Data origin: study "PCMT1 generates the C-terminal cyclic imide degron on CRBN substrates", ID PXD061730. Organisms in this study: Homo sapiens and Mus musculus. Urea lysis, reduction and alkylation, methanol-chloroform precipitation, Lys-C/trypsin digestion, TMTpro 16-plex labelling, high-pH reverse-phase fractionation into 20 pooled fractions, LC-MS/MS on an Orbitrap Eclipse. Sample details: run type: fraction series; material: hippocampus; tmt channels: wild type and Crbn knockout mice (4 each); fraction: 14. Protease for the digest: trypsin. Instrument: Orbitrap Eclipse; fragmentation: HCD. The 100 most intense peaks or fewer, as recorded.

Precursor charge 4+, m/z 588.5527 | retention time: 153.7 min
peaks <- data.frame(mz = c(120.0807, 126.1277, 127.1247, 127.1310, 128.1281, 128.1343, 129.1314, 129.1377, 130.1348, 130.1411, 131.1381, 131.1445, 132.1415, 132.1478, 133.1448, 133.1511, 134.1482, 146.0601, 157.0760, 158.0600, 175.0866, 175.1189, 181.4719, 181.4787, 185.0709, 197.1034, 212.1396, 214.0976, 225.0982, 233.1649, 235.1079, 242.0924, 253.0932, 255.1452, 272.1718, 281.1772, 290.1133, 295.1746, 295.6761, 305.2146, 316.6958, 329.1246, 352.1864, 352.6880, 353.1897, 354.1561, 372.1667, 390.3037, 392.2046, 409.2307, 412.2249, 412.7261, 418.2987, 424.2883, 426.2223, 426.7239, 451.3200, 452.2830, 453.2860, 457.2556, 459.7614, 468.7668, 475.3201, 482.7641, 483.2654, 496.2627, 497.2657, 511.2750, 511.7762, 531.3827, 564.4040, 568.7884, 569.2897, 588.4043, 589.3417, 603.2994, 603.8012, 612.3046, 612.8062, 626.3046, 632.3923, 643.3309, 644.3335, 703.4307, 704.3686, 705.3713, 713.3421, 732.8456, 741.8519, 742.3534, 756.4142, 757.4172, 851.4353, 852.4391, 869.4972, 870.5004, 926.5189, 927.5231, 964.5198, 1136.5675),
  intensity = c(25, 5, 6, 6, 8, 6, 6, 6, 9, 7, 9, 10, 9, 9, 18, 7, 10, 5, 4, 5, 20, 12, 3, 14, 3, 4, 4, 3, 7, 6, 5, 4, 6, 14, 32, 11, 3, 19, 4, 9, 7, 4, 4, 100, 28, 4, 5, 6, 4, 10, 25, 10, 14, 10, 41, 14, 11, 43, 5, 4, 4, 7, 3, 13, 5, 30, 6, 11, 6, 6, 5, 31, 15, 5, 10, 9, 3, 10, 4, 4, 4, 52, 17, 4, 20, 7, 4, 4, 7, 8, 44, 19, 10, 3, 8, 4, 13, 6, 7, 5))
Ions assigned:
| m/z | ion |
|---|---|
| 352.6880 | b3 2+ |
| 643.3309 | y5 |
| 756.4142 | y6 |
| 452.2830 | b1 |
| 426.2223 | b4 2+ |
| 272.1718 | y2 |
| 568.7884 | b7 2+ |
| 496.2627 | y4 |
| 353.1897 | b3 2+ isotope |
| 120.0807 | immonium F |
| 704.3686 | b3 |
| 295.1746 | b2 2+ |
| 757.4172 | y6 isotope |
| 133.1448 | tag reporter |
| 644.3335 | y5 isotope |
| 569.2897 | b7 2+ isotope |
| 255.1452 | y2-NH3 |
| 426.7239 | b4 2+ isotope |
| 482.7641 | b5 2+ |
| 926.5189 | y8 |
| 175.1189 | y1 |
| 511.2750 | b6 2+ |
| 134.1482 | tag reporter |
| 131.1445 | tag reporter |
| 851.4353 | b4 |
| 409.2307 | y3 |
| 424.2883 | a1 |
| 612.3046 | b8 2+ |
| 305.2146 | whole tag |
| 131.1381 | tag reporter |
| 132.1478 | tag reporter |
| 130.1348 | tag reporter |
| 132.1415 | tag reporter |
| 603.2994 | b8-H2O 2+ |
| 128.1281 | tag reporter |
| 869.4972 | y7 |
| 742.3534 | b10 2+ isotope |
| 133.1511 | tag reporter |
| 130.1411 | tag reporter |
| 705.3713 | b3 isotope |
| 225.0982 | internal-SH |
| 741.8519 | b10 2+ |
| 964.5198 | b5 |
| 129.1377 | tag reporter |
| 511.7762 | b6 2+ isotope |
| 129.1314 | tag reporter |
| 497.2657 | y4 isotope |
| 128.1343 | tag reporter |
| 253.0932 | internal-HD |
| 127.1310 | tag reporter |
| 127.1247 | tag reporter |
| 927.5231 | y8 isotope |
| 372.1667 | internal-FSH |
| 1136.5675 | b7 |
| 235.1079 | internal-FS |
| 126.1277 | tag reporter |
| 453.2860 | b1 isotope |
| 483.2654 | b5 2+ isotope |
| 732.8456 | b10-H2O 2+ |
| 392.2046 | y3-NH3 |
| 295.6761 | b2 2+ isotope |
| 870.5004 | y7 isotope |
| 354.1561 | internal-FSH-H2O |
| 713.3421 | b9 2+ |
| 197.1034 | internal-SH-CO |
| 612.8062 | b8 2+ isotope |
| 626.3046 | y5-NH3 |
| 290.1133 | internal-SW(+15.99) |
| 603.8012 | b8-H2O 2+ isotope |
| 852.4391 | b4 isotope |
Top candidate: (+304.21)-FHDFLGDSW(+15.99)GILFSHPR, 90%
Elemental formula: C105[13C]7H156N26[15N]2O28; Calculated monoisotopic mass: 2350.1819 Da; Error: -0.1 ppm; Intensity explained: 81%; Backbone bonds with an ion: 16 of 16; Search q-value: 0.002; Residues the ladder does not order: none